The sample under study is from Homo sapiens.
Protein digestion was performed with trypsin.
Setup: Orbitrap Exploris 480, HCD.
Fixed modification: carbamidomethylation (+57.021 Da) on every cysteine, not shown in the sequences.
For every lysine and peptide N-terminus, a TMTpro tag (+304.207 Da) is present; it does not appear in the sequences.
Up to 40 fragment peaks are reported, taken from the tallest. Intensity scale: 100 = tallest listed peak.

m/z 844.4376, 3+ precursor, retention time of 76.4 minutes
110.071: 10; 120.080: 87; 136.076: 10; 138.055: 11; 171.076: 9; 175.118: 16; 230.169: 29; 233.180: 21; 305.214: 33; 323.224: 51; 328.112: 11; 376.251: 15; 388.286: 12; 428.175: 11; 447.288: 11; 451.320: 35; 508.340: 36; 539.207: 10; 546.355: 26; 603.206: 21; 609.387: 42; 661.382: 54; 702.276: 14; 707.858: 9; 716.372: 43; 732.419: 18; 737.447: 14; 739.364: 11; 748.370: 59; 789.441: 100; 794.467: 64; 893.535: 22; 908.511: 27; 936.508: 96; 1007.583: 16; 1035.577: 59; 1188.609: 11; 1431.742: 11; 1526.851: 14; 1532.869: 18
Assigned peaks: 451.320 (y1 +K); 508.340 (y2 +G); 609.387 (y3 +T); 737.447 (y4 +Q); 794.467 (y5 +G); 893.535 (y6 +V); 748.370 (y11 2+); 376.251 (b1 +A); 447.288 (b2 +A); 546.355 (b3 +V); 661.382 (b4 +D); 732.419 (b5 +A); 789.441 (b6 +G); 936.508 (b7 +F); 1035.577 (b8 +V); 1431.742 (y11-CH4SO); 716.372 (y11-CH4SO 2+); 739.364 (y11-H2O 2+); 908.511 (a7); 1007.583 (a8); 328.112 (internal-PN[Deamidated]D); 603.206 (internal-PN[Deamidated]DM[Oxidation]Q); 702.276 (internal-PN[Deamidated]DM[Oxidation]QV); 120.080 (F immonium); 305.214 (cleaved tag)
Matches:
* AAVDAGFVPN[Deamidated]DM[Oxidation]QVGQTGK selected as M+1 (confidence 0.75)
* AAVDAGFVPNDM[Oxidation]Q[Deamidated]VGQTGK selected as M+1 (confidence 0.15)
From protein: Electron transfer flavoprotein subunit alpha, mitochondrial (ETFA, P13804)
Protein positions: 250-268
Species: Homo sapiens